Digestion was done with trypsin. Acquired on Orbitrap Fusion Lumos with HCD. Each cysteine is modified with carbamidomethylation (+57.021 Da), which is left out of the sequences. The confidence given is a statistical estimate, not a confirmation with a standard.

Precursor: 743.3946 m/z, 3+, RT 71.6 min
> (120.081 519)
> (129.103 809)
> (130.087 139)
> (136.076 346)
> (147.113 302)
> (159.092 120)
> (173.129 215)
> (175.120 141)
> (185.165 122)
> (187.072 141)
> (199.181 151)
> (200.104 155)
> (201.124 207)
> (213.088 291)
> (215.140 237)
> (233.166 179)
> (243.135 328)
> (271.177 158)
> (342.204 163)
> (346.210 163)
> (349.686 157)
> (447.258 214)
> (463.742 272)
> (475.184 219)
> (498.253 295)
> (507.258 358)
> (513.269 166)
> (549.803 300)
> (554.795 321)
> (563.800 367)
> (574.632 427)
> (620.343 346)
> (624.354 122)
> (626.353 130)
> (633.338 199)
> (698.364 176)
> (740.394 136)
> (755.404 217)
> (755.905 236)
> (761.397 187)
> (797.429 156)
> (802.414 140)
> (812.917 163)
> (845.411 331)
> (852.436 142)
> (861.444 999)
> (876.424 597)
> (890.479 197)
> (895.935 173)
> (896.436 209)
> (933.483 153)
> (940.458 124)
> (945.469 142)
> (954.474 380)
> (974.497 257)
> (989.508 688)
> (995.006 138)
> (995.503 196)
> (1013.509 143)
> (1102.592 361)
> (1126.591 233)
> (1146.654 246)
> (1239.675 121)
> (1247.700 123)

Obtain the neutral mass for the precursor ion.
2227.162 Da = 3 × (m/z − 1.00728).

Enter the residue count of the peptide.
19 residues.

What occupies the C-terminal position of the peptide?
The residue is lysine (K).

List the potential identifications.
KIDGFHVESIILDQWTAQK [confident, 99%]

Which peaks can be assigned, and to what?
y1	147.113
y3	346.210
y4	447.258
y5	633.338
y6	761.397
y7	876.424
y8	989.508
y9	1102.592
b6	698.364
b6²⁺	349.686
b7	797.429
b8²⁺	463.742
b9	1013.509
b9²⁺	507.258
b10	1126.591
b10²⁺	563.800
b11	1239.675
b11²⁺	620.343
y1-H2O	129.103
y1-NH3	130.087
b9-H2O	995.503
b9-H2O²⁺	498.253
b10-H2O²⁺	554.795
b16-NH3²⁺	933.483
internal SI-CO	173.129
internal SI	201.124
internal ILD	342.204
F immonium	120.081
W immonium	159.092
Apparently also in the isolation window: AAGVDVINMSVGEPDFDTPDFIKEAAKK (4+), giving b3 200.104, b6 513.269, b7 626.353, b8 740.394, y10 1146.654, y11 1247.700